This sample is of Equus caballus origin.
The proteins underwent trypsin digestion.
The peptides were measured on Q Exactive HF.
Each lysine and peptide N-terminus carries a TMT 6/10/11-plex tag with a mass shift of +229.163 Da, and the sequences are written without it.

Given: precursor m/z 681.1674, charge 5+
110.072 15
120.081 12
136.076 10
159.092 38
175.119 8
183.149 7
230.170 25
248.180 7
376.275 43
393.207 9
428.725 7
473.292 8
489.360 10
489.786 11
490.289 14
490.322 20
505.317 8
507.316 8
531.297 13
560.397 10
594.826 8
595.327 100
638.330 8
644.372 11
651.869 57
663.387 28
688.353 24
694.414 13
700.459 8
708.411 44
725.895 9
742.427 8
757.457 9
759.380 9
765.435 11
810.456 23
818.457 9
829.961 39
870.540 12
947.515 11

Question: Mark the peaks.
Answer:
m/z 110.072: imm. H
m/z 120.081: imm. F
m/z 159.092: imm. W
m/z 230.170: tag ion
m/z 376.275: y1
m/z 473.292: b5 2+
m/z 505.317: y2
m/z 531.297: b3
m/z 595.327: b7 2+
m/z 638.330: y9 2+
m/z 651.869: b8 2+
m/z 663.387: y4
m/z 708.411: b9 2+
m/z 759.380: y11 2+
m/z 810.456: y5
m/z 829.961: b11 2+
m/z 947.515: y6

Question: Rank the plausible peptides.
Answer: SVDGKEDLIWGLLNQAQEHFGTEK
P(correct): 0.99

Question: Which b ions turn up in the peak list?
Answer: b3, b5, b7, b8, b9 and b11.

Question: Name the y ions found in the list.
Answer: y1, y2, y4, y5, y6, y9 and y11.